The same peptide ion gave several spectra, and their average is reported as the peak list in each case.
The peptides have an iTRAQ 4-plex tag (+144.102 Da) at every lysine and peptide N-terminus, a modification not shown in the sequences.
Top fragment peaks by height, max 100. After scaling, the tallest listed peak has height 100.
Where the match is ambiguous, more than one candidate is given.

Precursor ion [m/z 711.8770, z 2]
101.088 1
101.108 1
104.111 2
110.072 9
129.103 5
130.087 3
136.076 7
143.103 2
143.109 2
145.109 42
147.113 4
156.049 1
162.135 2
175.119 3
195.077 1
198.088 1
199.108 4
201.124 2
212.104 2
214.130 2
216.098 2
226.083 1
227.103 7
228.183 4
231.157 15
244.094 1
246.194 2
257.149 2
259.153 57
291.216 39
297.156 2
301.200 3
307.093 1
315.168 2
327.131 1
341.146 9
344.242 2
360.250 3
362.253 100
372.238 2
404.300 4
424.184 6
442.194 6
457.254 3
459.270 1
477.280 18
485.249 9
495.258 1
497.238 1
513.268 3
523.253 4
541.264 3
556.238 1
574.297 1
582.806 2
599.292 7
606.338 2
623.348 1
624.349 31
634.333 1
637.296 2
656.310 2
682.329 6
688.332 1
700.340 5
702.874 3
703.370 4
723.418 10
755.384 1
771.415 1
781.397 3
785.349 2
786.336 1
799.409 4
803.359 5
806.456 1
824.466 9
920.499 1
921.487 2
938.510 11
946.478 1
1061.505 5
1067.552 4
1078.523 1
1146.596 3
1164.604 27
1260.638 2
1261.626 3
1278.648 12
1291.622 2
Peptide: NPENTVFDAK - 99%
PTMs: only the fixed ones; Theoretical neutral mass: 1421.7394 Da; Bonds covered: 9 of 9
Peak labels: 145.109 [whole tag], 198.088 [internal-NT-H2O], 199.108 [internal-PE-CO], 201.124 [internal-TV], 216.098 [internal-NT], 226.083 [internal-EN-H2O], 227.103 [internal-PE], 231.157 [a1], 244.094 [internal-EN], 259.153 [b1], 291.216 [y1], 297.156 [internal-NTV-H2O], 315.168 [internal-NTV], 341.146 [internal-PEN], 344.242 [y2-H2O], 362.253 [y2], 442.194 [internal-PENT], 457.254 [a3], 459.270 [y3-H2O], 477.280 [y3], 485.249 [b3], 541.264 [internal-PENTV], 574.297 [y9-NH3^2+], 582.806 [y9^2+], 599.292 [b4], 606.338 [y4-H2O], 624.349 [y4], 682.329 [b5-H2O], 688.332 [internal-PENTVF], 700.340 [b5], 702.874 [precursor-H2O^2+], 703.370 [precursor-NH3^2+], 723.418 [y5], 771.415 [a6], 781.397 [b6-H2O], 799.409 [b6], 806.456 [y6-H2O], 824.466 [y6], 920.499 [y7-H2O], 921.487 [y7-NH3], 938.510 [y7], 946.478 [b7], 1061.505 [b8], 1067.552 [y8], 1146.596 [y9-H2O], 1164.604 [y9]

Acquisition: The sample comes from Plasmodium falciparum. The fragmentation method was HCD.